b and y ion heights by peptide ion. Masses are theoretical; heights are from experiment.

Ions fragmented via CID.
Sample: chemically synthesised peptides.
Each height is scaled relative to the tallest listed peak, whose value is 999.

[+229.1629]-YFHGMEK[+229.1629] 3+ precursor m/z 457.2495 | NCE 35
188.642 | 30 <y1^2>; 318.683 | 30 <y3^2>; 339.184 | 629 <b3^2>; 347.194 | 10 <y4^2>; 367.695 | 999 <b4^2>;
376.276 | 320 <y1>; 393.234 | 50 <b1>; 415.723 | 80 <y5^2>; 433.215 | 230 <b5^2>; 489.257 | 30 <y6^2>;
497.736 | 170 <b6^2>; 505.318 | 589 <y2>; 540.302 | 529 <b2>; 636.359 | 230 <y3>; 677.361 | 180 <b3>;
693.380 | 549 <y4>; 734.382 | 40 <b4>

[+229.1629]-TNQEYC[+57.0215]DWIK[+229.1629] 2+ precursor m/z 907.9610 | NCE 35
331.218 | 40 <b1>; 376.276 | 300 <y1>; 445.261 | 40 <b2>; 489.360 | 90 <y2>; 573.319 | 70 <b3>;
675.439 | 999 <y3>; 685.834 | 20 <y8^2>; 702.362 | 200 <b4>; 790.466 | 70 <y4>; 865.425 | 110 <b5>;
950.497 | 80 <y5>; 1025.456 | 50 <b6>; 1113.560 | 180 <y6>; 1140.483 | 979 <b7>; 1242.603 | 70 <y7>;
1326.562 | 140 <b8>; 1370.661 | 30 <y8>; 1439.646 | 220 <b9>; 1484.704 | 80 <y9>

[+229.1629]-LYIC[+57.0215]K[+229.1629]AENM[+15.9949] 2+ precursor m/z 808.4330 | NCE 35
343.254 | 174 <b1>; 506.318 | 217 <b2>; 568.849 | 174 <b5^2>; 604.367 | 174 <b6^2>; 619.402 | 217 <b3>;
668.889 | 608 <b7^2>; 725.910 | 999 <b8^2>; 779.432 | 174 <b4>; 997.464 | 130 <y6>; 1110.548 | 87 <y7>;
1273.612 | 174 <y8>

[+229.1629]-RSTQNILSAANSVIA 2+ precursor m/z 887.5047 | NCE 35
386.271 | 10 <b1>; 521.814 | 30 <b7^2>; 565.330 | 30 <b8^2>; 574.351 | 10 <b3>; 636.367 | 70 <b10^2>;
693.389 | 270 <b11^2>; 702.410 | 20 <b4>; 732.389 | 10 <y8>; 736.905 | 460 <b12^2>; 786.439 | 889 <b13^2>;
816.453 | 50 <b5>; 842.981 | 999 <b14^2>; 845.473 | 20 <y9>; 929.537 | 50 <b6>; 1042.621 | 120 <b7>;
1129.653 | 40 <b8>; 1200.690 | 60 <b9>; 1271.727 | 60 <b10>; 1385.770 | 20 <b11>; 1472.802 | 10 <b12>;
1571.870 | 20 <b13>

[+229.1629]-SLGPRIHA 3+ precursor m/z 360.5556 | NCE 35
227.114 | 37 <y2>; 248.653 | 55 <y4^2>; 297.180 | 37 <y5^2>; 317.202 | 148 <b1>; 325.690 | 55 <y6^2>;
340.198 | 55 <y3>; 370.734 | 666 <b5^2>; 427.276 | 629 <b6^2>; 430.286 | 92 <b2>; 487.308 | 111 <b3>;
495.806 | 999 <b7^2>; 496.299 | 518 <y4>; 593.352 | 19 <y5>

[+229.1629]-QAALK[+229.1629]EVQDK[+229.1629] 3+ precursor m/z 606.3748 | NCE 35
188.642 | 16 <y1^2>; 358.229 | 131 <b1>; 376.276 | 672 <y1>; 429.266 | 98 <b2>; 485.826 | 180 <b5^2>;
491.303 | 131 <y2>; 500.303 | 115 <b3>; 550.347 | 672 <b6^2>; 599.882 | 344 <b7^2>; 613.387 | 49 <b4>;
619.361 | 164 <y3>; 659.411 | 98 <y7^2>; 663.911 | 131 <b8^2>; 694.929 | 197 <y8^2>; 718.430 | 197 <y4>;
721.424 | 999 <b9^2>; 730.448 | 524 <y9^2>; 847.472 | 98 <y5>; 970.645 | 16 <b5>